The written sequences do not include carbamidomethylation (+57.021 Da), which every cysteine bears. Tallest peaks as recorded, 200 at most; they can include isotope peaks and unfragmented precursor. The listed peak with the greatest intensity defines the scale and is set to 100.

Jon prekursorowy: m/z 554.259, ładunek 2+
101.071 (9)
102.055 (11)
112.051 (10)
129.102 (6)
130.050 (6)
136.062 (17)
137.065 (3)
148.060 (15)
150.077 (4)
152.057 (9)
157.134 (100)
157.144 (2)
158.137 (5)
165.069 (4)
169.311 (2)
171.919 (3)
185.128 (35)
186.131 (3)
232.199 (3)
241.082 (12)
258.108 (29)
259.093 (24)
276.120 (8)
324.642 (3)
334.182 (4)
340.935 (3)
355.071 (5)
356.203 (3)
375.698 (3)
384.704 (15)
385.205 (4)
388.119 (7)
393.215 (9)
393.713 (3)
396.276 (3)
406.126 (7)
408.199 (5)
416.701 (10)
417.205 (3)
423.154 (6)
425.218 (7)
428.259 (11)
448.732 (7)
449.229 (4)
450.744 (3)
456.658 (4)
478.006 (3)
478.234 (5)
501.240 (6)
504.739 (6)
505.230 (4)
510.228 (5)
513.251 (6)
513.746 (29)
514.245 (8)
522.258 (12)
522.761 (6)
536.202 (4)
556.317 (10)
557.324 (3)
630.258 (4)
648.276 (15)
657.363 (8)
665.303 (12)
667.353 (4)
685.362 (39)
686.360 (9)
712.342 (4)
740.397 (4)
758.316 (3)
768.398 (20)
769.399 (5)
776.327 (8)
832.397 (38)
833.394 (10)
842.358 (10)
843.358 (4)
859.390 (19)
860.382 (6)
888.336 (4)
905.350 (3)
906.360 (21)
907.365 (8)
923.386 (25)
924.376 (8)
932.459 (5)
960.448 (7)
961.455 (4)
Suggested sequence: ALSRQEM[Oxidation]QE (confidence 0.99)
Calculated monoisotopic mass: 1106.5026 Da
Share of listed intensity explained: 64%
Bonds covered: 6 of 8
Source protein: Heterogeneous nuclear ribonucleoproteins A2/B1 (HNRNPA2B1, P22626)
Peptide ends: one end was not made by the enzyme
Order not fixed by the main ion series: A1-L2, S3-R4
Fragment ions: [(148.060, "y1"), (276.120, "y2"), (423.154, "y3"), (923.386, "y7"), (185.128, "b2"), (428.259, "b4"), (556.317, "b5"), (685.362, "b6"), (832.397, "b7"), (416.701, "b7++"), (960.448, "b8"), (130.050, "y1-H2O"), (258.108, "y2-H2O"), (259.093, "y2-NH3"), (406.126, "y3-NH3"), (859.390, "y7-CH4SO"), (906.360, "y7-NH3"), (510.228, "y8-NH3++"), (667.353, "b6-H2O"), (334.182, "b6-H2O++"), (768.398, "b7-CH4SO"), (157.134, "a2"), (657.363, "a6"), (932.459, "a8"), (522.258, "prec-CH4SO++"), (501.240, "int. SRQE"), (101.071, "Q immonium"), (102.055, "E immonium"), (158.137, "a2 M+1"), (186.131, "b2 M+1"), (417.205, "b7++ M+1"), (522.761, "prec-CH4SO++ M+1"), (557.324, "b5 M+1"), (686.360, "b6 M+1"), (769.399, "b7-CH4SO M+1"), (833.394, "b7 M+1"), (907.365, "y7-NH3 M+1"), (961.455, "b8 M+1")]

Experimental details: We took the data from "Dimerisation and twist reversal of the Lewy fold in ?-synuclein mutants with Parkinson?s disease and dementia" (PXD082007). The sample is from Homo sapiens. Conditions of this sample: material: brain; extract: sarkosyl-insoluble fraction; method: label-free LC-MS/MS, Q Exactive Plus. Proteolytic enzyme: trypsin. Fragmentation was done with HCD.